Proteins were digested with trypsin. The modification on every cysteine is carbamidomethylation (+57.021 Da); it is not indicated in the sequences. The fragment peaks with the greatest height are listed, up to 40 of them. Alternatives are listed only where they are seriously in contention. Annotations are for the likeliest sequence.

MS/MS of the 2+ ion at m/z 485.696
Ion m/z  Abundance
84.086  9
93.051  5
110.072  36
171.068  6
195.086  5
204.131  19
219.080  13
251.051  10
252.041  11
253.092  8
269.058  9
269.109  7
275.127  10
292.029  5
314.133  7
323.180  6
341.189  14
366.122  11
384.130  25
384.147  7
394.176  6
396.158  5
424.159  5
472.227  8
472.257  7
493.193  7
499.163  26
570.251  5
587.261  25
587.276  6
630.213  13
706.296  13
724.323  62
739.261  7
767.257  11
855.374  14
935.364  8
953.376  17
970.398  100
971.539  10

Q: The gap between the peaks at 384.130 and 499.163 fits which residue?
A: Gap: 115.033 | Match: aspartate (D) | Residue mass: 115.027

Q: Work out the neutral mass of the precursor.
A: Evaluating 2 × (m/z − 1.00728) gives 969.377 Da.

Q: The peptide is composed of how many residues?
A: It contains 8 residues.

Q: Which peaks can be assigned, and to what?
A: 204.131 is y2, 341.189 is y3, 472.227 is y4, 587.261 is y5, 724.323 is y6, 855.374 is y7, 384.130 is b3, 499.163 is b4, 630.213 is b5, 767.257 is b6, 323.180 is y3-H2O, 706.296 is y6-H2O, 366.122 is b3-H2O, 219.080 is a2, 739.261 is a6, 195.086 is internal HG, 253.092 is internal HD, 110.072 is immonium H

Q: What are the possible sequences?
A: DMHDMHGK
Assignment confidence: 0.99

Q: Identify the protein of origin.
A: Catalase (BB451_06215, A0AB73QM94, Helicobacter pylori), residues 492 to 499; number of other genes with the same peptide: 4.

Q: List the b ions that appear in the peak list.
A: b3, b4, b5 and b6.